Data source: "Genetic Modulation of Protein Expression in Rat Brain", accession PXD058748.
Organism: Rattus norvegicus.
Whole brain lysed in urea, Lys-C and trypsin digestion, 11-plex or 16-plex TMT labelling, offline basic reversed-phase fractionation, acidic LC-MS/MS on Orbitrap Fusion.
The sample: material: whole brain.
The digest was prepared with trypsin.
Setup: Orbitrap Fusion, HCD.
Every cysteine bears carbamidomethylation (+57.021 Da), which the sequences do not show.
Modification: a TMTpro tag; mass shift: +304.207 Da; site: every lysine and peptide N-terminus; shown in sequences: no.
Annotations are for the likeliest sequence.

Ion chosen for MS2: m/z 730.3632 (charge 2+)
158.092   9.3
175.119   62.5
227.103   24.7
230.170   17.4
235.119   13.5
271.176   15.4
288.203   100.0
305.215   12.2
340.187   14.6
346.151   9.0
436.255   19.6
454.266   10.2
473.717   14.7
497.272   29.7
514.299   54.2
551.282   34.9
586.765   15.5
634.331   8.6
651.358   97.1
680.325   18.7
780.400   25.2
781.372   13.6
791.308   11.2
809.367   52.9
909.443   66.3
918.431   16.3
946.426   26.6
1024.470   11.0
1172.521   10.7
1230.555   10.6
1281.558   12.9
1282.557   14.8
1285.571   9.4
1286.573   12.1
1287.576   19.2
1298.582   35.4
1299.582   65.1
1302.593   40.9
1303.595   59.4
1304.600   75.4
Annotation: y1 at 175.119 | y2 at 288.203 | y4 at 514.299 | y5 at 651.358 | y6 at 780.400 | y7 at 909.443 | y8 at 1024.470 | b1 at 436.255 | b2 at 551.282 | b3 at 680.325 | b4 at 809.367 | b5 at 946.426 | b5++ at 473.717 | b7 at 1172.521 | b7++ at 586.765 | y1-NH3 at 158.092 | y2-NH3 at 271.176 | y4-NH3 at 497.272 | y5-NH3 at 634.331 | a4 at 781.372 | a5 at 918.431 | internal PE at 227.103 | internal HP at 235.119 | internal PEL at 340.187 | tag ion at 305.215
Best match: MDEEHPELR
Conf.: 99%
Also possible: n/a
Modifications: only the fixed ones; Elemental formula: C55[13C]7H99N15[15N]2O21S; Calculated mass: 1458.7098 Da; Error: +1.4 ppm; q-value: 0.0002; Protein match: Secernin-1 (Scrn1, Q6AY84); Stretches of unproven order: P6-E7